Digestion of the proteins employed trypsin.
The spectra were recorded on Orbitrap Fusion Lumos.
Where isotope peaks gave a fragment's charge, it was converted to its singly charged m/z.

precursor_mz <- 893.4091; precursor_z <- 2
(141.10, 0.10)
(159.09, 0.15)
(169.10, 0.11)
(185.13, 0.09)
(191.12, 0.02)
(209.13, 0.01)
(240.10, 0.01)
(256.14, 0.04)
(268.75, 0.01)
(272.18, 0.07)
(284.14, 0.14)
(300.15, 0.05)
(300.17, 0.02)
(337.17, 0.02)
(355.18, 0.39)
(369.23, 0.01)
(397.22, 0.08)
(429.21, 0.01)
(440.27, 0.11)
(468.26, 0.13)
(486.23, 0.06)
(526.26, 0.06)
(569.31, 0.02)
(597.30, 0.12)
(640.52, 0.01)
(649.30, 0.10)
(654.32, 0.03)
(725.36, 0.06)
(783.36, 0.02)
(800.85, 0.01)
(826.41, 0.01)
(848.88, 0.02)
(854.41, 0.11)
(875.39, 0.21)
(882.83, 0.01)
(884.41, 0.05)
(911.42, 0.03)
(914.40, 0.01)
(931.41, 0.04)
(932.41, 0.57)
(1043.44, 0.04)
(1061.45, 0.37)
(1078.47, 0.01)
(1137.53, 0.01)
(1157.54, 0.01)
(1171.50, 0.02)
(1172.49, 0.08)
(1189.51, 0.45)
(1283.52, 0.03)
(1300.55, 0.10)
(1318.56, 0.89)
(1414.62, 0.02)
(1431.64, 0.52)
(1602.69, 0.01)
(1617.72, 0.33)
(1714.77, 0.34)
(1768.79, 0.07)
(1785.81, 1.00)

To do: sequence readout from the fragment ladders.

The neutral mass calculated from the precursor m/z 893.4091 and charge 2+ is 1784.804 Da.

The y series is read from the C-terminus and starts from water plus a proton (19.018):
y1 185.13: +166.11 = R(+10.01)
y2 300.15: +115.02 = D
y3 486.23: +186.08 = W
y4 649.30: +163.07 = Y
y6 875.39: +226.09 = a gap (could be E + P, in either order)
y7 932.41: +57.02 = G
y8 1061.45: +129.04 = E
y9 1189.51: +128.06 = Q
y10 1318.56: +129.05 = E
y11 1431.64: +113.08 = L/I
y12 1617.72: +186.08 = W
y13 1714.77: +97.05 = P
Step from the last y ion to MH+: 71.04 = A

b ions in order from the N-terminus, measured from a proton (1.007):
b2 169.10: +168.09 = a gap (could be A + P, in either order)
b3 355.18: +186.08 = W
b4 468.26: +113.08 = L/I
b5 597.30: +129.04 = E
b6 725.36: +128.06 = Q
b7 854.41: +129.05 = E
b8 911.42: +57.01 = G
b10 1137.53: +226.11 = a gap (could be E + P, in either order)

Reading, N- to C-terminus: APWLEQEG{226.11}YWDR(+10.01) (unresolved stretches are given as masses). L = Leu or Ile.

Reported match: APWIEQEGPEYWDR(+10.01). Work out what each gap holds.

226.11: PE, 226.095 by calculation
Peptide mass: 1784.803 Da (calculated).

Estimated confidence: confident
Peaks accounted for:
a2	141.10
W immonium	159.09
b2	169.10
y1	185.13
int PW-CO	256.14
int WI-CO	272.18
int PW	284.14
y2	300.15
int WI	300.17
b3-H2O	337.17
b3	355.18
int PWI	397.22
int WIE	429.21
a4	440.27
b4	468.26
y3	486.23
int PWIE	526.26
a5	569.31
b5	597.30
y4	649.30
int PWIEQ	654.32
b6	725.36
int PWIEQE	783.36
y12-NH3++	800.85
a7	826.41
y13-H2O++	848.88
b7	854.41
y6	875.39
p-H2O++	884.41
b8	911.42
y7-H2O	914.40
y7	932.41
y8-H2O	1043.44
y8	1061.45
b10	1137.53
y9-H2O	1171.50
y9-NH3	1172.49
y9	1189.51
y10	1318.56
y11-NH3	1414.62
y11	1431.64
y12	1617.72
y13	1714.77
p	1785.81